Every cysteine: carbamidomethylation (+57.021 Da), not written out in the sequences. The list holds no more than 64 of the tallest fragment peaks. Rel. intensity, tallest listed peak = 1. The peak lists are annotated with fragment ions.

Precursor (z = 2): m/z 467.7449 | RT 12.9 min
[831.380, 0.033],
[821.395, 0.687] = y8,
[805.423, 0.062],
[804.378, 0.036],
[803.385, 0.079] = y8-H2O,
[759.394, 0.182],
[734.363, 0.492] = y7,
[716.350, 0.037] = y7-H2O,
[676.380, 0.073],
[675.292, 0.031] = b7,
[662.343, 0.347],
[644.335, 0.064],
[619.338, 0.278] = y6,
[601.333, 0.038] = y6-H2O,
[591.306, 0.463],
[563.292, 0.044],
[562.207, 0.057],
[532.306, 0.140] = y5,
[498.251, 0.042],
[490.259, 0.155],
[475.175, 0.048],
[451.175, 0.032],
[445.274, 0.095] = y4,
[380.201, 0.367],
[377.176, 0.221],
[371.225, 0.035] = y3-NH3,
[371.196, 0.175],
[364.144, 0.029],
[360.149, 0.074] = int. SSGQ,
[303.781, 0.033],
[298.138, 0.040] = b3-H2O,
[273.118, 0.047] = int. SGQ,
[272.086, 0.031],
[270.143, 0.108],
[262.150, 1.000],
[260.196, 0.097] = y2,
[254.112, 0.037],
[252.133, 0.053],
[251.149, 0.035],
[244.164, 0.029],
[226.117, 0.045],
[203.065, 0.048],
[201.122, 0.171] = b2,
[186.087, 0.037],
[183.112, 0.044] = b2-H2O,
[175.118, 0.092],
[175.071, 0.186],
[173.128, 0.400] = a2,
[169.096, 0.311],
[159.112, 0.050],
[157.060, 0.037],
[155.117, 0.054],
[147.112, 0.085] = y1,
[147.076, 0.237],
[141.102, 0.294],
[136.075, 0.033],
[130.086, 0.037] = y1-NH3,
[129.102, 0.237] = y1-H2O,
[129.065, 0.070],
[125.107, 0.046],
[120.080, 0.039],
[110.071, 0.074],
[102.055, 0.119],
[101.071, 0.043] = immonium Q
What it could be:
#1 LSDSSGQLK, probability 0.99
Theoretical neutral mass: 933.4767 Da; Mass error: -1.6 ppm; Intensity explained: 37%; Bonds covered: 7 of 8; From protein: Gelsolin-like protein 1 (LOC116300251, A0A6P8IEX9); Residues: 281-289; Neutral mass: 933.475 Da; Stretches of unproven order: G6-Q7

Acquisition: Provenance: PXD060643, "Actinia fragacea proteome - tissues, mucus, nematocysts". The biological material was derived from Actinia fragacea. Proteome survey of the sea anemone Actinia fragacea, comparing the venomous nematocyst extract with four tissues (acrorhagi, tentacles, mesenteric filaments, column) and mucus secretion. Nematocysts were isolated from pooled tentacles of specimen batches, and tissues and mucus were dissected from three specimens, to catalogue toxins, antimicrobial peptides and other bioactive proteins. The sample: extract: SDT buffer protein extract, trypsin digest. For digestion, trypsin was used. Instrument = Q Exactive HF; fragmentation = HCD.